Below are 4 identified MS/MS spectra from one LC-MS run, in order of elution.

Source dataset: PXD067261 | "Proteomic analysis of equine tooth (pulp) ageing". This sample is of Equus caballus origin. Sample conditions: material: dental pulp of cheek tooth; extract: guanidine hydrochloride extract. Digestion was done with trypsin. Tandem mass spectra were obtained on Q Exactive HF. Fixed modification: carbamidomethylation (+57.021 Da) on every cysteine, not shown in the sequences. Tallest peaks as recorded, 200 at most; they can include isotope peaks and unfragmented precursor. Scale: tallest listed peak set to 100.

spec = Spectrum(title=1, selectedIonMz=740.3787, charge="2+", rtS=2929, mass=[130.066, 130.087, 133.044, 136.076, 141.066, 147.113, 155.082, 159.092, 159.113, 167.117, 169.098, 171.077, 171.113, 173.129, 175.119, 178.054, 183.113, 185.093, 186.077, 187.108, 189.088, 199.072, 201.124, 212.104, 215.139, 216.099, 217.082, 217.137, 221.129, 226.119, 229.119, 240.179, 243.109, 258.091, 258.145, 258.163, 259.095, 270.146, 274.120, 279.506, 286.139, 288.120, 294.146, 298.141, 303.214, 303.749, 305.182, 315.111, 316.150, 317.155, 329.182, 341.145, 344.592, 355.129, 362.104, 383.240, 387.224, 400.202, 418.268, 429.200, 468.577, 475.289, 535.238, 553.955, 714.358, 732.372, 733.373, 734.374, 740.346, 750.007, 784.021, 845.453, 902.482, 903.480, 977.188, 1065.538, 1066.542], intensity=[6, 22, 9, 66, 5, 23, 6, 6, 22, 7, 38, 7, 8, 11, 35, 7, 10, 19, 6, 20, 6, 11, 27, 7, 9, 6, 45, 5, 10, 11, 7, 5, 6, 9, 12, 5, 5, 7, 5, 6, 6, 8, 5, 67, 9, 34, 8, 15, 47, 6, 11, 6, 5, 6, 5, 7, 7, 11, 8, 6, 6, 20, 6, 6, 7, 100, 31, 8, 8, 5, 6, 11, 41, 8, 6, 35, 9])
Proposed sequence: VSEVYGLPCGIGTK, probability 99%
Stretches of unproven order: V1-S2, G6-L7, G12-T13
Assigned peaks: 130.087 = y1-NH3; 133.044 = immonium C(cam); 136.076 = immonium Y; 147.113 = y1; 159.113 = a2; 169.098 = b2-H2O; 171.113 = internal GL; 187.108 = b2; 189.088 = internal SE-CO; 199.072 = internal SE-H2O; 201.124 = internal EV-CO; 217.082 = internal SE; 229.119 = internal EV; 258.091 = internal PC; 298.141 = b3-H2O; 305.182 = y3; 315.111 = internal PCG; 316.150 = b3; 317.155 = b3 M+1; 329.182 = internal GIGT; 418.268 = y4; 475.289 = y5; 714.358 = y7-H2O; 732.372 = y7; 733.373 = y7 M+1; 734.374 = y7 M+2; 845.453 = b8; 902.482 = y9; 903.480 = y9 M+1; 1065.538 = y10; 1066.542 = y10 M+1

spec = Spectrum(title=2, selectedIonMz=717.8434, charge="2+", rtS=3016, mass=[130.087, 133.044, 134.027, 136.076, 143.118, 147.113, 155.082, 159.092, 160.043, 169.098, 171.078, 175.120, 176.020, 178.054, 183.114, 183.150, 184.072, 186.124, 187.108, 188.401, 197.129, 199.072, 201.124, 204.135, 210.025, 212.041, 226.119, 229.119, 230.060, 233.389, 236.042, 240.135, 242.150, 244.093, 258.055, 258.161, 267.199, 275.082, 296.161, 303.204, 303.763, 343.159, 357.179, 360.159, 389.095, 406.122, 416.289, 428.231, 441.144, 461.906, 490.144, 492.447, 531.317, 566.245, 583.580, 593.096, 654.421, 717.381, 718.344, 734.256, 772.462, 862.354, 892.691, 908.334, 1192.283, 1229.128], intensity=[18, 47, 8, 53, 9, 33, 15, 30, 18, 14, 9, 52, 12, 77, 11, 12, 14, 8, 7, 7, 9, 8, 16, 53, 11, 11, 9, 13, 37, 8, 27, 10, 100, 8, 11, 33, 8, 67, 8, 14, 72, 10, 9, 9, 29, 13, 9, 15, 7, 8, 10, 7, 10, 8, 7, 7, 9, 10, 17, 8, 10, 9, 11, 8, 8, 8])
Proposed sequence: CNMEQLQDLVGK, probability 99%
Stretches of unproven order: C1-N2, E4-Q5, L6-Q7
Assigned peaks: 130.087 = y1-NH3; 133.044 = a1; 147.113 = y1; 186.124 = y2-H2O; 187.108 = y2-NH3; 204.135 = y2; 258.055 = b2-NH3; 275.082 = b2; 303.204 = y3; 357.179 = internal LQD; 389.095 = b3-NH3; 406.122 = b3; 416.289 = y4; 531.317 = y5; 772.462 = y7

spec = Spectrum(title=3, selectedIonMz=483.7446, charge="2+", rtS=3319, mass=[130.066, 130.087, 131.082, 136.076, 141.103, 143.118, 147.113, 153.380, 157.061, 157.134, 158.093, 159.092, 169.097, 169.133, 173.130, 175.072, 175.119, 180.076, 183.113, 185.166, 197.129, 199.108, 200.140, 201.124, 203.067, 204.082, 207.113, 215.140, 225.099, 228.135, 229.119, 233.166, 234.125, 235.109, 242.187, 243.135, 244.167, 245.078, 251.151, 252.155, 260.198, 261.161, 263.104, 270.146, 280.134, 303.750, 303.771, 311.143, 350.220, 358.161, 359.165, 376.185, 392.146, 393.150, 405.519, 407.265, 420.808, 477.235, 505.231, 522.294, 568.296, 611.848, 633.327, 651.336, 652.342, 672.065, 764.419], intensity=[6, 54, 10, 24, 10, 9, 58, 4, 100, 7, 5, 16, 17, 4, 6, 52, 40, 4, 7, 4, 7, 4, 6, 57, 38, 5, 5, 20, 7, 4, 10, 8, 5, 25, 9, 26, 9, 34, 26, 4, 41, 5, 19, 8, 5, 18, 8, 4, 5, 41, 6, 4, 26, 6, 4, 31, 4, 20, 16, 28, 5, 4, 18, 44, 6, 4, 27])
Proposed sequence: SDLEDFLK, probability 99%
Stretches of unproven order: S1-D2
Assigned peaks: 130.087 = y1-NH3; 147.113 = y1; 175.072 = a2; 203.067 = b2; 242.187 = y2-H2O; 260.198 = y2; 358.161 = internal DLE; 359.165 = internal DLE M+1; 376.185 = internal DFL; 392.146 = internal EDF; 393.150 = internal EDF M+1; 407.265 = y3; 505.231 = internal LEDF; 522.294 = y4; 633.327 = y5-H2O; 651.336 = y5; 652.342 = y5 M+1; 764.419 = y6

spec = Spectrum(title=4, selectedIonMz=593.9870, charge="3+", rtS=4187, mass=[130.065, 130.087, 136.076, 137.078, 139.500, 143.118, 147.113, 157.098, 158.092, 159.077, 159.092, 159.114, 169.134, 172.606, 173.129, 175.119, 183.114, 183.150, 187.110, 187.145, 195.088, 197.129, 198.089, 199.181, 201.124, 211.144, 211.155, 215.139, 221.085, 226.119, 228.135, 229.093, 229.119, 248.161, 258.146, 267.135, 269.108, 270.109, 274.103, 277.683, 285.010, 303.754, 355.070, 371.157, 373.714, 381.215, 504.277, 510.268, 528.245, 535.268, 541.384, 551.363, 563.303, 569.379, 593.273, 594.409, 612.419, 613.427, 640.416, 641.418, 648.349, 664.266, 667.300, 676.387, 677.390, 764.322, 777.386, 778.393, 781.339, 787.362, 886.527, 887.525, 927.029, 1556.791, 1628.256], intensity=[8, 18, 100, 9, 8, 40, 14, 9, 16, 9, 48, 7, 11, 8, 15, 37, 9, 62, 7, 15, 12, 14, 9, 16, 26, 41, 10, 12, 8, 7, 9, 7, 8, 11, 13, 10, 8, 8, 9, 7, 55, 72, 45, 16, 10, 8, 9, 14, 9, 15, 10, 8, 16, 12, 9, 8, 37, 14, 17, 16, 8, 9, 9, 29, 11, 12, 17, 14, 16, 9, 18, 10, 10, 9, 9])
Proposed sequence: NGGLGHMNIPLLSDLTK, probability 90%
Stretches of unproven order: N1-G3, L4-M7, P10-L11, S13-L15
Assigned peaks: 130.087 = y1-NH3; 147.113 = y1; 229.093 = b3; 248.161 = y2; 563.303 = y5; 667.300 = b7; 676.387 = y6; 677.390 = y6 M+1; 764.322 = b8-NH3; 781.339 = b8; 886.527 = y8; 887.525 = y8 M+1